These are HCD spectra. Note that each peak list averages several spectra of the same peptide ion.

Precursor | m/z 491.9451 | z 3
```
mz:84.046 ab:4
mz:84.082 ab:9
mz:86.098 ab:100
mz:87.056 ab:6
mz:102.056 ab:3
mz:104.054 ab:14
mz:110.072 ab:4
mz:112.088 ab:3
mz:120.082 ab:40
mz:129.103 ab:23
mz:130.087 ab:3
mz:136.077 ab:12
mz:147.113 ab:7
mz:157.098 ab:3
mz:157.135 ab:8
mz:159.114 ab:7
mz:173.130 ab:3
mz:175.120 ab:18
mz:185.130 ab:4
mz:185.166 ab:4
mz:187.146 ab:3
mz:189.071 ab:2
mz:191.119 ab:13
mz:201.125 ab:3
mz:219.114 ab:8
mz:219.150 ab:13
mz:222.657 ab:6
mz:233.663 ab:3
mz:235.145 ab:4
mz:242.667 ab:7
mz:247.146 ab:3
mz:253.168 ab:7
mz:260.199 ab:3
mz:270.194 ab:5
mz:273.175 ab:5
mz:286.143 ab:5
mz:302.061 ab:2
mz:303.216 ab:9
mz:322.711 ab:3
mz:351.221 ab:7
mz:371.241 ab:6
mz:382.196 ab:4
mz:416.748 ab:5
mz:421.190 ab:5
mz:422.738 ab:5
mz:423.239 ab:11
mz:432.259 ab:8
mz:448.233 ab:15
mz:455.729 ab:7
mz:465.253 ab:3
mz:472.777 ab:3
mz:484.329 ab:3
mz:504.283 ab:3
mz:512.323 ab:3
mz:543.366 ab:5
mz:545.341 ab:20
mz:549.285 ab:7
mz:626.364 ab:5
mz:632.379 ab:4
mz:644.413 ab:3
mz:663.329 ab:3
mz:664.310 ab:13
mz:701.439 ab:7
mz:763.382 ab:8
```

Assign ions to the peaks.
175.120 -> y_1; 303.216 -> y_2; 432.259 -> y_3; 545.341 -> y_4; 273.175 -> y_4++; 644.413 -> y_5; 322.711 -> y_5++; 701.439 -> y_6; 351.221 -> y_6++; 270.194 -> b_2; 512.323 -> b_4; 626.364 -> b_5; 465.253 -> b_8++; 253.168 -> b_2-NH3; 191.119 -> b_3-H2O++; 371.241 -> a_3; 484.329 -> a_4; 129.103 -> internal GV-CO; 157.098 -> internal GV; 84.046 -> immonium E-H2O; 84.082 -> immonium K-NH3; 86.098 -> immonium L/I; 87.056 -> immonium N; 102.056 -> immonium E; 104.054 -> immonium M; 112.088 -> immonium R-NH3

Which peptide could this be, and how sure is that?
LRELNM[Oxidation]GVLEKR, near certain

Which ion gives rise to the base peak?
The ion observed at m/z 86.098 is immonium L/I. It represents the immonium ion of leucine or isoleucine.

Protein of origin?
Probable phosphoglycerate mutase GpmB (gpmB, P0A7A2), residues 80 to 91.

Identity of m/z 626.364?
The signal at m/z 626.364 is annotated b_5: the first 5 residues (LRELN), charge 1+.